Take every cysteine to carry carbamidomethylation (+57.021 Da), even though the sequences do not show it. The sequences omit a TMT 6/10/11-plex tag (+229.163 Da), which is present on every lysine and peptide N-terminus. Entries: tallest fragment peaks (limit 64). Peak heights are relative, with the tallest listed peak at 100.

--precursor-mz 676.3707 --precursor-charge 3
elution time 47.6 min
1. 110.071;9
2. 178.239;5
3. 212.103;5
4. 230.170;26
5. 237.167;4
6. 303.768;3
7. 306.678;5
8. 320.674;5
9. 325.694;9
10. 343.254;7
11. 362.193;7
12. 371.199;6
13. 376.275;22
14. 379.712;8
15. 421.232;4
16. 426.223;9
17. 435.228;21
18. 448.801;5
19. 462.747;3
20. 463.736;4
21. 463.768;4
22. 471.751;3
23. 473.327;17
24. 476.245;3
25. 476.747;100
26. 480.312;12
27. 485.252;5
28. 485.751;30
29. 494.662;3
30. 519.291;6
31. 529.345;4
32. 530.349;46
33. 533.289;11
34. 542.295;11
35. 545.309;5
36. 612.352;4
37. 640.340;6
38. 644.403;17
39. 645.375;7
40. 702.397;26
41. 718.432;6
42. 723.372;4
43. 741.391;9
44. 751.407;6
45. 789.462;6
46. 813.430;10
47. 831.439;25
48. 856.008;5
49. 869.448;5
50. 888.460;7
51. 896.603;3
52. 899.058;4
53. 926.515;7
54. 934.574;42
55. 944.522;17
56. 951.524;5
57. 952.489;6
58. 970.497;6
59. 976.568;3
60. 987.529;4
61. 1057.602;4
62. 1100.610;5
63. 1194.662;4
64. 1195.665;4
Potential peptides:
#1 IHCTQTLLEGDGPK	near certain
Modified residues: only the fixed ones
Elemental formula: C82[13C]8H149N21[15N]2O27S
Bond coverage: 13 of 13
Species: Felis catus
Precursor neutral mass: 2026.090 Da
Interpreted peaks:
- imm H, 110.07
- tag ion, 230.17
- y(2)++, 237.17
- b(3)++, 320.67
- b(1), 343.25
- b(4)-H2O++, 362.19
- b(4)++, 371.20
- y(1), 376.28
- b(5)-H2O++, 426.22
- b(5)++, 435.23
- y(2), 473.33
- b(6)-H2O++, 476.75
- b(2), 480.31
- b(6)++, 485.75
- y(3), 530.35
- b(7)-H2O++, 533.29
- b(7)++, 542.30
- a(3), 612.35
- b(3), 640.34
- y(4), 645.38
- y(5), 702.40
- b(4), 741.39
- y(6)-H2O, 813.43
- y(6), 831.44
- b(5), 869.45
- y(7)-H2O, 926.52
- y(7), 944.52
- b(6)-H2O, 952.49
- b(6), 970.50
- y(8), 1057.60

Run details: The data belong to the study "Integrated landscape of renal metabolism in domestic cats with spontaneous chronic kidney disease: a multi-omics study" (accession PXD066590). Sample source (organism): Felis catus. Sample details: material: kidney medulla. For digestion, trypsin was used. MS used: Orbitrap Fusion Lumos.